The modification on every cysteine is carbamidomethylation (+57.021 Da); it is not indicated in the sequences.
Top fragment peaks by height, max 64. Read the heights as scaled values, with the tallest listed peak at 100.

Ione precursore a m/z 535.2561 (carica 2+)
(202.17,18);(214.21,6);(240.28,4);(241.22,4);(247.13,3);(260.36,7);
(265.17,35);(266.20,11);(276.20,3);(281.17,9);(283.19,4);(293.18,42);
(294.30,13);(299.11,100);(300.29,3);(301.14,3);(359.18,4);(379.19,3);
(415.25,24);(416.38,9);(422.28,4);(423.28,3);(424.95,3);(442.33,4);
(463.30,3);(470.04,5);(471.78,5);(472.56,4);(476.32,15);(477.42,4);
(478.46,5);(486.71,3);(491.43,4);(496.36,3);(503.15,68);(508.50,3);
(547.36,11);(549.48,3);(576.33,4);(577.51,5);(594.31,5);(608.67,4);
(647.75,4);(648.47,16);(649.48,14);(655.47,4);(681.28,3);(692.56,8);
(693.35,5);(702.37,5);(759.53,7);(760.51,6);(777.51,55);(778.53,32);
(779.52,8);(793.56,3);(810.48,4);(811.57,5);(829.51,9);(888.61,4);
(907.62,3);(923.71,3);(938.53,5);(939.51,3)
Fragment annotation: y2 +KL = 260.36, y4 +SE = 476.32, y5 +A = 547.36, y6 +T = 648.47, y7 +E = 777.51, b2 +YE = 293.18, b3 +E = 422.28, b5 +TA = 594.31, b6 +S = 681.28, b7 +E = 810.48, b8 +K = 938.53, y7-H2O = 759.53, b5-H2O = 576.33, a2 = 265.17, y4 iso1 = 477.42, y7 iso1 = 778.53, b8 iso1 = 939.51
Proposed peptides:
1) YEETASEKL (99%)
PTMs: none | Elemental formula: C46H72N10O19 | Monoisotopic mass: 1068.4975 Da | Bonds covered: 7 of 8 | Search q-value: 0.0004 | Protein: Disintegrin and metalloproteinase domain-containing protein 20-like (LOC100525589, A0A4X1U3R0) | Position in protein: 737-745 | Taxon: Sus scrofa | Neutral mass: 1068.498 Da

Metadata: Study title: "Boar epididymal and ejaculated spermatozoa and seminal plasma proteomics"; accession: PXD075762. organism=Sus scrofa domesticus. The sample: strain: Pietrain; material: epididymal spermatozoa; health: mature fertile; fraction: gel band 19; extract: SDS extraction, SDS-PAGE in-gel tryptic digest. Protein cleavage by trypsin. The fragmentation method was CID, and the measurements were made on LTQ Orbitrap Velos. The fragment scans are low resolution (about ±0.5 m/z).